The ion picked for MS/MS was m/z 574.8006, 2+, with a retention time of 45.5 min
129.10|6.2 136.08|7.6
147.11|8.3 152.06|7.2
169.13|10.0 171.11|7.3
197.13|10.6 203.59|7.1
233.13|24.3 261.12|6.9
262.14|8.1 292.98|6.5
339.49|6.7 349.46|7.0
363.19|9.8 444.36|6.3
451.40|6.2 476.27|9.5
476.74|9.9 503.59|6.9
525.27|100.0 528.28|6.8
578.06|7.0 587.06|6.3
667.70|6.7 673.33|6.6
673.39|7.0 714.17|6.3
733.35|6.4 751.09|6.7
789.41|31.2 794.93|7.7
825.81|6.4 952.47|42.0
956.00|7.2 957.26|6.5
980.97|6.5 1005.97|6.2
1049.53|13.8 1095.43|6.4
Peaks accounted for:
y1 147.11
y2 262.14
y3 363.19
y4 476.27
y7 789.41
y8 952.47
y8²⁺ 476.74
y9 1049.53
y9²⁺ 525.27
b2 197.13
b6 673.33
y1-H2O 129.10
a2 169.13
int(PY-CO) 233.13
int(PY) 261.12
Imm-Y 136.08
Potential peptides: {"VPYGQQLTDK": "confident"}
Elemental formula: C51H81N13O17
Monoisotopic mass: 1147.5873 Da
Error: -0.6 ppm
Intensity explained: 65%
Backbone bonds with an ion: 7 of 9
Source protein: RRM domain-containing protein (CHLRE_02g101950v5, A0A2K3E2C0)
Position in protein: 182-191
Residues whose order the peaks leave open: G4-Q6

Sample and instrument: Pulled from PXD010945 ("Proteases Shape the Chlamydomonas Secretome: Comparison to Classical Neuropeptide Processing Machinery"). The sample is from Chlamydomonas reinhardtii. The peptides come from proteins digested with trypsin. MS/MS acquired on Orbitrap Fusion.